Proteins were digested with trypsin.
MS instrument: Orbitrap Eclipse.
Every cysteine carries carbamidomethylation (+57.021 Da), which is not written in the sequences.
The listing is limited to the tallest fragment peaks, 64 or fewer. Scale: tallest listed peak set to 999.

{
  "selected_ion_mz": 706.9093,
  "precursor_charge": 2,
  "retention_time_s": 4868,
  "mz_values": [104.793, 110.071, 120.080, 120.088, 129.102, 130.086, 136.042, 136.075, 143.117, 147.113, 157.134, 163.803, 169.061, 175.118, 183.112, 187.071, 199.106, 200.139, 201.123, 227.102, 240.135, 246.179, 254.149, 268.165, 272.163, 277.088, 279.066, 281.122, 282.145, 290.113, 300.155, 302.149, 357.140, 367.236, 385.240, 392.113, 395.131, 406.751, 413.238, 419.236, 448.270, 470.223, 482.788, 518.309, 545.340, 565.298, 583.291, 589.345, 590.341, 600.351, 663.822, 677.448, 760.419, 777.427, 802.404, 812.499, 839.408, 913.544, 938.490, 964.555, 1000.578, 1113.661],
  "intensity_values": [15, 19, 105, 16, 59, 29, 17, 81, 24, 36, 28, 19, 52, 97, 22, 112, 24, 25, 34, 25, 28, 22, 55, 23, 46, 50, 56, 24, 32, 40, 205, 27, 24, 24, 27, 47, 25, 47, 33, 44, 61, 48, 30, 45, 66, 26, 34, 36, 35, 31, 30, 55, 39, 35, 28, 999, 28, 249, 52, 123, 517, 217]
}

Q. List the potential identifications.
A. EGILSTPAVSAVIR
Probability: 0.99
Other possibilities: none found

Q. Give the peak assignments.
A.
b2-H2O+: 169.061
y1+: 175.118
internal LS-H2O: 183.112
b2+: 187.071
internal TP: 199.106
internal LS: 201.123
internal PAV: 268.165
a3+: 272.163
b3-H2O+: 282.145
b3+: 300.155
y8++: 406.751
b4+: 413.238
y9-H2O++: 448.270
y5+: 545.340
y8+: 812.499
y9+: 913.544
y10+: 1000.578
y11+: 1113.661

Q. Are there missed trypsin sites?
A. No.

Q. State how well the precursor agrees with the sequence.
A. theoretical_mz=706.9090; error=+0.4 ppm.

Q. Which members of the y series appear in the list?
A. y1, y5, y8, y9, y10 and y11.